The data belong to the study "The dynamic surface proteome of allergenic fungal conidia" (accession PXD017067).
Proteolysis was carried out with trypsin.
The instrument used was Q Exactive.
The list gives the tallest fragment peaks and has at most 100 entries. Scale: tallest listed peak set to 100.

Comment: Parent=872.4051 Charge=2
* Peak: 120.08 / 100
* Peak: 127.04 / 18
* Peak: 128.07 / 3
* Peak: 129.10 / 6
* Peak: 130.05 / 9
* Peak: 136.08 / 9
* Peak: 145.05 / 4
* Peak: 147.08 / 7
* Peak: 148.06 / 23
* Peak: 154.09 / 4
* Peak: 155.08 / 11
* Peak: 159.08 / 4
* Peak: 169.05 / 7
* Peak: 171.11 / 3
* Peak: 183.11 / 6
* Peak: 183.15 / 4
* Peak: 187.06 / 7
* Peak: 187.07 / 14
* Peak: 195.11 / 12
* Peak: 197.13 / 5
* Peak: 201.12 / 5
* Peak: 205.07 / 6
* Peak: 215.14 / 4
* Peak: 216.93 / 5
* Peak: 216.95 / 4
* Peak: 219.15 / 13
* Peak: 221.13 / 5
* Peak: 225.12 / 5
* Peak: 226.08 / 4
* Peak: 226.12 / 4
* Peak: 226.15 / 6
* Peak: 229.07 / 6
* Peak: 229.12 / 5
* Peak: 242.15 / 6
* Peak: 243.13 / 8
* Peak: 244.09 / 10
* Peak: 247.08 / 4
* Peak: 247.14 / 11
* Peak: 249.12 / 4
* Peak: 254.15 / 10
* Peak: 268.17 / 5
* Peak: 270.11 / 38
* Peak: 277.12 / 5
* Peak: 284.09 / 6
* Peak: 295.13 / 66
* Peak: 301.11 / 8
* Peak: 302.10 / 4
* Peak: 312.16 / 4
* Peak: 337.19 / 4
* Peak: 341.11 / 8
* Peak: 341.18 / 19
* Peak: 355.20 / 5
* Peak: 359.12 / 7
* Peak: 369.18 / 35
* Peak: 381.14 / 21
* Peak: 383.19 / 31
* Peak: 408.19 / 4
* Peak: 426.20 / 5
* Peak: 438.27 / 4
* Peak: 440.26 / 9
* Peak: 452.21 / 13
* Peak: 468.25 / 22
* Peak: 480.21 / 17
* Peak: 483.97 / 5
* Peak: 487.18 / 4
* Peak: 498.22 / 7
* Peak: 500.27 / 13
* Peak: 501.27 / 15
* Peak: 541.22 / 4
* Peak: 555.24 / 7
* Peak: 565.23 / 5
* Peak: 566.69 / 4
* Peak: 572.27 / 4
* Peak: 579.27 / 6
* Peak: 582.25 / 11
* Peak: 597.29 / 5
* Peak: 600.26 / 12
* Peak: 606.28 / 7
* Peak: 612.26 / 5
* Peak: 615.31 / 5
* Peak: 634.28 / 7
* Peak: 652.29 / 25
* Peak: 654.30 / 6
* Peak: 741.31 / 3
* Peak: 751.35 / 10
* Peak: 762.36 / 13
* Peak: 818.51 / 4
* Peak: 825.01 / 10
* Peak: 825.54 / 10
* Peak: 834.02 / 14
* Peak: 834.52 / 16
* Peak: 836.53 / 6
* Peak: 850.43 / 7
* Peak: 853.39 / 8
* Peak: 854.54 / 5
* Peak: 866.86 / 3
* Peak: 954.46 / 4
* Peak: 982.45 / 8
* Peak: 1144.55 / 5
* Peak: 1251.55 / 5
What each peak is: 148.06 -> y1, 295.13 -> y2, 762.36 -> y7, 1144.55 -> y11, 187.07 -> b2, 244.09 -> b3, 359.12 -> b4, 487.18 -> b5, 600.26 -> b6, 982.45 -> b10, 1251.55 -> b13, 130.05 -> y1-H2O, 277.12 -> y2-H2O, 226.08 -> b3-H2O, 341.11 -> b4-H2O, 582.25 -> b6-H2O, 159.08 -> a2, 572.27 -> a6, 254.15 -> internal PGV, 268.17 -> internal LPG, 270.11 -> internal PGD, 284.09 -> internal EGD-H2O, 301.11 -> internal GDQ, 302.10 -> internal EGD, 369.18 -> internal PGDV, 383.19 -> internal PGVE, 468.25 -> internal PGDVV, 615.31 -> internal PGDVVF, 120.08 -> imm F
Call: GEGDQLPGVEPGDVVFE
Confidence in the match: 99%
Alternative assignments: n/a
Calculated mass: 1742.7999 Da; Error: -2.4 ppm; Cleavages seen: 9 of 16; Measured neutral mass: 1742.796 Da; Termini: one end was not made by the enzyme; Stretches of unproven order: G1-E2, P7-E10, P11-D13